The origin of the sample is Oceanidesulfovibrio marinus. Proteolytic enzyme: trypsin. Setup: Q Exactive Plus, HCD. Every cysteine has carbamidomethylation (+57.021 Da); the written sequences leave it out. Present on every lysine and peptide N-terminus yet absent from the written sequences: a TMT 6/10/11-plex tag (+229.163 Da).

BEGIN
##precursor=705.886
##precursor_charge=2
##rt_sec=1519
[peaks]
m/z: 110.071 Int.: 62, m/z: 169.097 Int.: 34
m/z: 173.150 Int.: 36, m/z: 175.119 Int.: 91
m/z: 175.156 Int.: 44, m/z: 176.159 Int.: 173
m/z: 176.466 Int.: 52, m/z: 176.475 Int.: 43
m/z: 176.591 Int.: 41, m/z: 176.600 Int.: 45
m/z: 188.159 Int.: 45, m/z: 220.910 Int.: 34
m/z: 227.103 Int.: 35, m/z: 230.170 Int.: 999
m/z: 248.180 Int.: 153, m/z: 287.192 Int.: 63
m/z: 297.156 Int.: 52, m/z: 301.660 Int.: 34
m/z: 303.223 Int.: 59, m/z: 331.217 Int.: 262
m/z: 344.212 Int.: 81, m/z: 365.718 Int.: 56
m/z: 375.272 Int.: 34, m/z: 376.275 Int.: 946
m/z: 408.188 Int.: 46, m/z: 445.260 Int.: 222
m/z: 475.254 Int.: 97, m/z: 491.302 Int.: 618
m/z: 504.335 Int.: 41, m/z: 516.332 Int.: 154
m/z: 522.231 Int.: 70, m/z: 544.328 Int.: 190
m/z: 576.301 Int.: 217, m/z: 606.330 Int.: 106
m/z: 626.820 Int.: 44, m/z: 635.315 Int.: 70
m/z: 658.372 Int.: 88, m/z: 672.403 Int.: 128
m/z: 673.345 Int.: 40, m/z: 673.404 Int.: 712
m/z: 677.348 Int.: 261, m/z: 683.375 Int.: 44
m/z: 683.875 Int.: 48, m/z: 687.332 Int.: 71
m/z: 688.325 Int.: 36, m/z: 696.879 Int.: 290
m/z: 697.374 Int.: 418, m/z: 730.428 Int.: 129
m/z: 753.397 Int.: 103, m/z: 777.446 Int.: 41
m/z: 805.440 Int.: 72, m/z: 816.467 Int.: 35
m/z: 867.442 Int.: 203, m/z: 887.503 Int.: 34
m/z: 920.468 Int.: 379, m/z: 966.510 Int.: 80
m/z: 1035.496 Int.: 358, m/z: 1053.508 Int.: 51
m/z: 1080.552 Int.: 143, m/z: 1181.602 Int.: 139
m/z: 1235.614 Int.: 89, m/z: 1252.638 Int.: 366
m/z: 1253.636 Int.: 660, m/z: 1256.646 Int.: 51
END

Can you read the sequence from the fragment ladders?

A precursor at m/z 705.886 with charge 2+ means a neutral mass of 1409.757 Da.

The y ions, taken from the C-terminus, build up from water plus a proton (19.018):
y1 376.275: +357.257 = K(+229.16)
y2 491.302: +115.027 = D
y3 606.330: +115.028 = D
y4 753.397: +147.067 = F
y5 867.442: +114.045 = N
y6 966.510: +99.068 = V
y7 1080.552: +114.042 = N
The gap from the last y ion to the whole peptide (MH+) is 330.21, which corresponds to T with the terminal +229.16

Reading the b ions from the N-terminus, with a proton (1.007) as the start:
b1 331.217: +330.210 = T with the terminal +229.16
b2 445.260: +114.043 = N
b3 544.328: +99.068 = V
b4 658.372: +114.044 = N
b5 805.440: +147.068 = F
b6 920.468: +115.028 = D
b7 1035.496: +115.028 = D
The gap from the last b ion to the whole peptide (MH+, less water) is 357.26, which corresponds to K(+229.16)

Peptide: TNVNFDDK | calculated mass: 1409.756 Da.

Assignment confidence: 0.99
Matched peaks: 376.275 (y1), 491.302 (y2), 606.330 (y3), 753.397 (y4), 867.442 (y5), 966.510 (y6), 1080.552 (y7), 331.217 (b1), 445.260 (b2), 544.328 (b3), 658.372 (b4), 805.440 (b5), 920.468 (b6), 1035.496 (b7), 303.223 (a1), 516.332 (a3), 777.446 (a5), 696.879 (precursor-H2O²⁺), 697.374 (precursor-NH3²⁺), 230.170 (tag ion)